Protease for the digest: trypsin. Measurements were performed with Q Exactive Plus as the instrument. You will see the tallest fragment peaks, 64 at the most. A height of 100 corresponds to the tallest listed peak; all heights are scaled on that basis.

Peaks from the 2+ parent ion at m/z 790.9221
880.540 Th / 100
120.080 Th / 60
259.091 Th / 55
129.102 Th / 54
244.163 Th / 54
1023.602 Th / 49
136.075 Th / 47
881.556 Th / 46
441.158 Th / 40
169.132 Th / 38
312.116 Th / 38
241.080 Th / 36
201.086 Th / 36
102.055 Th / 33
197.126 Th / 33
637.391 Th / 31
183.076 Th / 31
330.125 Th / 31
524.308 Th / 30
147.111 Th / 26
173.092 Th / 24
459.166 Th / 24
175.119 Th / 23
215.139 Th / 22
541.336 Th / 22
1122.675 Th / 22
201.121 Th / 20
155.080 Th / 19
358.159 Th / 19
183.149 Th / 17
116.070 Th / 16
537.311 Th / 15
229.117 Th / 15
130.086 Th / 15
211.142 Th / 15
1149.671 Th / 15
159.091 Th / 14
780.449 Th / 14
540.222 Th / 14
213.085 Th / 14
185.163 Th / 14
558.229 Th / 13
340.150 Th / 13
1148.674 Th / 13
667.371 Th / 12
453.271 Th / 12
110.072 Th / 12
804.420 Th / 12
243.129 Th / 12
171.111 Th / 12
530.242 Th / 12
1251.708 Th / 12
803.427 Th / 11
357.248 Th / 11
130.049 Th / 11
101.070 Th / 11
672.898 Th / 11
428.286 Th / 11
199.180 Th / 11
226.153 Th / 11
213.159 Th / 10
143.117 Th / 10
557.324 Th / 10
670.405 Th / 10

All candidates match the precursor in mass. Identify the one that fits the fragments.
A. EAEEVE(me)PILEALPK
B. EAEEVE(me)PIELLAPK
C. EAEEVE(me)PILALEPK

Select A (EAEEVE(me)PILEALPK).

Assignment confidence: fairly high, 90%
Identified fragments: 147.111 (y1+), 244.163 (y2+), 357.248 (y3+), 428.286 (y4+), 557.324 (y5+), 670.405 (y6+), 880.540 (y8+), 1023.602 (y9+), 1122.675 (y10+), 1251.708 (y11+), 201.086 (b2+), 330.125 (b3+), 459.166 (b4+), 558.229 (b5+), 129.102 (y1-H2O+), 130.086 (y1-NH3+), 226.153 (y2-H2O+), 183.076 (b2-H2O+), 312.116 (b3-H2O+), 441.158 (b4-H2O+), 540.222 (b5-H2O+), 102.055 (a1+), 173.092 (a2+), 530.242 (a5+), 340.150 (int EEV-H2O), 358.159 (int EEV), 637.391 (int PILEAL)